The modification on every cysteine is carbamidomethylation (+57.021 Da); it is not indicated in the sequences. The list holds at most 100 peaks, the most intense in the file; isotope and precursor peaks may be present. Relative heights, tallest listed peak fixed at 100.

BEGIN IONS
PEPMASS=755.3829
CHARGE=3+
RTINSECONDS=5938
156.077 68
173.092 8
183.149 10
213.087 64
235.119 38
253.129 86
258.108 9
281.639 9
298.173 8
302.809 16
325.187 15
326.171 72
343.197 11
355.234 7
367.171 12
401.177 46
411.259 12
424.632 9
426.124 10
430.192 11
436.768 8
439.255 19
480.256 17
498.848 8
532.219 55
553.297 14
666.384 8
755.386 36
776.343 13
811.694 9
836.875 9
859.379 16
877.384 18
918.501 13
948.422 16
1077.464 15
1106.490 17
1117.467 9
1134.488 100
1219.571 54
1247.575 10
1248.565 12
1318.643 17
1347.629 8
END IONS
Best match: REDMPFTAEGIVPDLIINPH
Reliability: confident
PTMs: none
Bonds covered: 13 of 19
Protein match: DNA-directed RNA polymerase II subunit RPB2 (RPB2, P08518)
Precursor neutral mass: 2263.127 Da
Order not fixed by the main ion series: R1-D3, P5-F6, P13-I16
Marked peaks:
mz,ion
156.077,y1
173.092,int. TA
213.087,int. PD
235.119,y2-H2O
253.129,y2
258.108,int. AEG
325.187,int. INP
326.171,int. PDL
367.171,y3
401.177,b3
430.192,b7-H2O++
439.255,int. PDLI
480.256,y4
532.219,b4
666.384,int. PDLIIN
755.386,precursor+++
776.343,b6
859.379,b7-H2O
877.384,b7
918.501,y8
948.422,b8
1077.464,b9
1106.490,a10
1117.467,b10-NH3
1134.488,b10
1219.571,a11
1247.575,b11

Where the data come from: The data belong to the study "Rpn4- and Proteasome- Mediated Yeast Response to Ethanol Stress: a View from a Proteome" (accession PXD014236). Derived from Saccharomyces cerevisiae. Experimental condition: medium: YPD. The peptides come from proteins digested with trypsin. Instrument = Q Exactive HF.